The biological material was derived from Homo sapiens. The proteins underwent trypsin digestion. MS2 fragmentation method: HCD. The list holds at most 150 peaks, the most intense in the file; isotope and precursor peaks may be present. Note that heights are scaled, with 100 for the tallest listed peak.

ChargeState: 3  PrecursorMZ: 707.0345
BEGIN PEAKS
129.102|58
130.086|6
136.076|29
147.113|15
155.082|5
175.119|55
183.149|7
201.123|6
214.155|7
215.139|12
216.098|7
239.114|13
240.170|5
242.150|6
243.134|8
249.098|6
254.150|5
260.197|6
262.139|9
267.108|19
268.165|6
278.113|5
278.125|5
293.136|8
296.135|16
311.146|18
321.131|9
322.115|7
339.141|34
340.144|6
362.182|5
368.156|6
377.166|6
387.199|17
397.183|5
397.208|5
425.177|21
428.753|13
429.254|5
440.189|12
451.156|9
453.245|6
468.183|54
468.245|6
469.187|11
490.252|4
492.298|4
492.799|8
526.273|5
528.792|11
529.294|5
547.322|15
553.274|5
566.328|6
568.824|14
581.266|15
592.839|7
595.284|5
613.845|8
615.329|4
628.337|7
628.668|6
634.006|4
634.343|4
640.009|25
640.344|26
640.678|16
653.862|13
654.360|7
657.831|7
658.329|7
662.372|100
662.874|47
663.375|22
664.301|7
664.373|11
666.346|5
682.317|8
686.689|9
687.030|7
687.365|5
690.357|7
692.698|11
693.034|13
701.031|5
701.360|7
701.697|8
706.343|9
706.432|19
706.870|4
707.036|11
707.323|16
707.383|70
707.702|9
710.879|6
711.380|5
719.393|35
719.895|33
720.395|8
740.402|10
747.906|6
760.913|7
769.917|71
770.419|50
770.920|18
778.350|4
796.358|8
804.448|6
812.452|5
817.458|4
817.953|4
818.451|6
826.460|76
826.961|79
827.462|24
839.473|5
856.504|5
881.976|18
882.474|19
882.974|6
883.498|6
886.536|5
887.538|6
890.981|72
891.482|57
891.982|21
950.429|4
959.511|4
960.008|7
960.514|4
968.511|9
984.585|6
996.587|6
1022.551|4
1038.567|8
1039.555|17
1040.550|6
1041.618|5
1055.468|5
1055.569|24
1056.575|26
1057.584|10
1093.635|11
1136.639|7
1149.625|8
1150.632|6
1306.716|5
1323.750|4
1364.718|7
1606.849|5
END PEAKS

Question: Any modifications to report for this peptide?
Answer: Yes, this peptide carries carbamylation on the N-terminus.

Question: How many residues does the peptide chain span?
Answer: A total of 19 residues.

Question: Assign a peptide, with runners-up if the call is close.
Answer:
* (carb)-GTHELTNPGIAEVTIRPDR (firm)

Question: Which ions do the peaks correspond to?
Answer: 175.119: y1, 387.199: y3, 856.504: y7, 428.753: y7++, 1056.575: y9, 528.792: y9++, 613.845: y11++, 662.372: y12++, 719.393: y13++, 769.917: y14++, 826.460: y15++, 890.981: y16++, 959.511: y17++, 640.009: y17+++, 339.141: b3, 468.183: b4, 581.266: b5, 682.317: b6, 796.358: b7, 950.429: b9, 526.273: y4-NH3, 740.402: y6-NH3, 839.473: y7-NH3, 968.511: y8-NH3, 1038.567: y9-H2O, 1039.555: y9-NH3, 1306.716: y12-NH3, 653.862: y12-NH3++, 710.879: y13-NH3++, 760.913: y14-H2O++, 817.458: y15-H2O++, 881.976: y16-H2O++, 321.131: b3-H2O, 664.301: b6-H2O, 778.350: b7-H2O, 311.146: a3, 440.189: a4, 553.274: a5, 701.031: p-H2O+++, 701.360: p-NH3+++, 707.036: p+++, 155.082: PG internal, 201.123: VT internal, 215.139: LT internal, 216.098: TN internal, 239.114: TH internal, 242.150: GIA internal, 243.134: EL internal, 249.098: HE-H2O internal, 267.108: HE internal, 268.165: PGI internal, 368.156: THE internal, 468.245: PGIAE internal, 340.144: b3 M+1, 429.254: y7++ M+1, 469.187: b4 M+1, 529.294: y9++ M+1, 640.344: y17+++ M+1, 640.678: y17+++ M+2, 654.360: y12-NH3++ M+1, 662.874: y12++ M+1, 663.375: y12++ M+2, 701.697: p-NH3+++ M+1, 711.380: y13-NH3++ M+1, 719.895: y13++ M+1, 720.395: y13++ M+2, 770.419: y14++ M+1, 770.920: y14++ M+2, 817.953: y15-H2O++ M+1, 818.451: y15-H2O++ M+2, 826.961: y15++ M+1, 827.462: y15++ M+2, 882.474: y16-H2O++ M+1, 882.974: y16-H2O++ M+2, 891.482: y16++ M+1, 891.982: y16++ M+2, 960.008: y17++ M+1, 960.514: y17++ M+2, 1040.550: y9-NH3 M+1, 1057.584: y9 M+1